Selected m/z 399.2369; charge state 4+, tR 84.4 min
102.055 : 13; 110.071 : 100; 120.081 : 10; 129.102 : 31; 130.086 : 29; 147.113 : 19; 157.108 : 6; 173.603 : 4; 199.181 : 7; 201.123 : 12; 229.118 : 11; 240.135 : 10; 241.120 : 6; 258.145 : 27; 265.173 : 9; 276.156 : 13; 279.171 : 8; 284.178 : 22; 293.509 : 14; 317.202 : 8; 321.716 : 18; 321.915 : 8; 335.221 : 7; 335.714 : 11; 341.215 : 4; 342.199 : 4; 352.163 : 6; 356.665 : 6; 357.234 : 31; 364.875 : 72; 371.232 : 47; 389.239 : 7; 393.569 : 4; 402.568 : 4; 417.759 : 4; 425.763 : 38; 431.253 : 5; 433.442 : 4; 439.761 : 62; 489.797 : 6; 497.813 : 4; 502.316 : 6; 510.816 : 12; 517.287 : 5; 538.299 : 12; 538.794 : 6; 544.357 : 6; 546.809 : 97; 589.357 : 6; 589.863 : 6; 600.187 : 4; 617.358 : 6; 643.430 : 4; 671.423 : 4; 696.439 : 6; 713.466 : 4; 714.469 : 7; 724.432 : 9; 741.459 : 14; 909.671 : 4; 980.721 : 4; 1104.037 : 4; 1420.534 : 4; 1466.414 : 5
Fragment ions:
- 147.11: y1 +K
- 276.16: y2 +E
- 389.24: y3 +I
- 502.32: y4 +L
- 617.36: y5 +D
- 157.11: b2^2 +RR
- 279.17: b4^2 +ML
- 335.71: b5^2 +L
- 741.46: b6 +A
- 371.23: b6^2
- 439.76: b7^2 +H
- 293.51: b7^3
- 546.81: b9^2 +VD
- 364.88: b9^3
- 402.57: b10^3 +L
- 129.10: y1-H2O
- 130.09: y1-NH3
- 258.15: y2-H2O
- 724.43: b6-NH3
- 431.25: b7-NH3^2
- 538.30: b9-NH3^2
- 713.47: a6
- 201.12: internal DL-CO
- 229.12: internal DL
- 352.16: internal HVD
- 102.06: immonium E
- 110.07: immonium H
Match: RRMLLAHVDLIEK, probability 99%
Bond coverage: 10 of 12 | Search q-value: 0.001 | Taxon: Homo sapiens | Measured neutral mass: 1592.918 Da | Stretches of unproven order: M3-L4

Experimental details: organism=Homo sapiens. The sample: material: peripheral blood mononuclear cells; clinical group: acute myeloid leukemia; extract: HLA-bound peptides (immunoprecipitation). Digestion enzyme: none used. The peptide ions were fragmented by HCD.